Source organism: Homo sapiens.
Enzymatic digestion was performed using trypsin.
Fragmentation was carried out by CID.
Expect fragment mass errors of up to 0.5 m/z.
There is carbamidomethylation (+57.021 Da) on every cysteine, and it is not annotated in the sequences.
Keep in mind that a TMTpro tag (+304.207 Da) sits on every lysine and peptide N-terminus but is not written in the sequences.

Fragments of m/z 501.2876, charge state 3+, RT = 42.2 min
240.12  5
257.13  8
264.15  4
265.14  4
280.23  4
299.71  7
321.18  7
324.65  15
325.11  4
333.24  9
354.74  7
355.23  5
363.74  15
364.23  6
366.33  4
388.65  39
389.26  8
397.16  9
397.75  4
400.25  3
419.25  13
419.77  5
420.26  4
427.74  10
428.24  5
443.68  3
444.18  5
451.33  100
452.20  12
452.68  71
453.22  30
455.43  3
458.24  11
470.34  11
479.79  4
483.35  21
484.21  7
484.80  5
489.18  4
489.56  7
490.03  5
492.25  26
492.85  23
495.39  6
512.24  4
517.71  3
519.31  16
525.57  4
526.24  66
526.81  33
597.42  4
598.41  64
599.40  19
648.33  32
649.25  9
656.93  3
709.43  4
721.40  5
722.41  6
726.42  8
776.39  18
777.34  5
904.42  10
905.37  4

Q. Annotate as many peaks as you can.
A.
- y1+, 451.33
- y2+, 598.41
- y3+, 726.42
- y3++, 363.74
- y4++, 427.74
- y5++, 492.25
- b2+, 519.31
- b3+, 648.33
- b3++, 324.65
- b4+, 776.39
- b4++, 388.65
- b5+, 904.42
- b5++, 452.68
- b6++, 526.24
- y3-NH3+, 709.43
- y5-H2O++, 483.35
- y1+ 13C, 452.20
- y2+ 13C, 599.40
- b3+ 13C, 649.25
- b4+ 13C, 777.34
- b5+ 13C, 905.37

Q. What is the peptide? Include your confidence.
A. DVEQQFK
P(correct): 99%